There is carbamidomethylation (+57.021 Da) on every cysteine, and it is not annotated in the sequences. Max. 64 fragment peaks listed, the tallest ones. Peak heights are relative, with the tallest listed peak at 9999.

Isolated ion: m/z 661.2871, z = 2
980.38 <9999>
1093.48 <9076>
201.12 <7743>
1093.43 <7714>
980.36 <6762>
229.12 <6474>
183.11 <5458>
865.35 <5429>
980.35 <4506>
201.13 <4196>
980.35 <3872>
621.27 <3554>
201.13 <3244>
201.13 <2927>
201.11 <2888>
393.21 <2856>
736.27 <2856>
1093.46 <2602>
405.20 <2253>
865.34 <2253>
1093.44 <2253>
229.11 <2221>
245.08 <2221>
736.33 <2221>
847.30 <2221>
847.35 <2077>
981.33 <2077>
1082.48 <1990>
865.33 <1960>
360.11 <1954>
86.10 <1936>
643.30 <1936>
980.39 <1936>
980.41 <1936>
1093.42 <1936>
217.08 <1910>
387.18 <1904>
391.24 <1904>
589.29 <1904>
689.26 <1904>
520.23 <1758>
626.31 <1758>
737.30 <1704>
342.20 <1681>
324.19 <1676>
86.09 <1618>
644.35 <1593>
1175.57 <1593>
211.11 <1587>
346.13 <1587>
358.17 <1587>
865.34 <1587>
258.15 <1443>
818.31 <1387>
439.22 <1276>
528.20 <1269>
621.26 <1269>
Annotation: y3 at 405.20, y4 at 520.23, y5 at 621.27, y7 at 865.34, y8 at 980.36, y9 at 1093.46, b2 at 229.12, b3 at 342.20, y2-H2O at 258.15, y3-H2O at 387.18, b2-H2O at 211.11, b3-H2O at 324.19, b4-H2O at 439.22, a2 at 201.13, L/I immonium at 86.09
Candidate: EVLDEDTDEEK
Estimated confidence: high, 99%
Modified residues: none
Molecular formula: C53H84N12O27
Error: +2.1 ppm
Matched intensity: 25%
Bond coverage: 6 of 10
Source protein: Rab GTPase-activating protein 1 (RABGAP1, Q9Y3P9)
Residues: 990-1000
Order not fixed by the main ion series: E1-V2, E5-D6, E9-K11

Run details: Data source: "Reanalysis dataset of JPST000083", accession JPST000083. The material is from Homo sapiens. Sample conditions: strain: 414C2 induced pluripotent stem cell line; material: cells. Enzyme: trypsin. Instrument: TripleTOF 5600.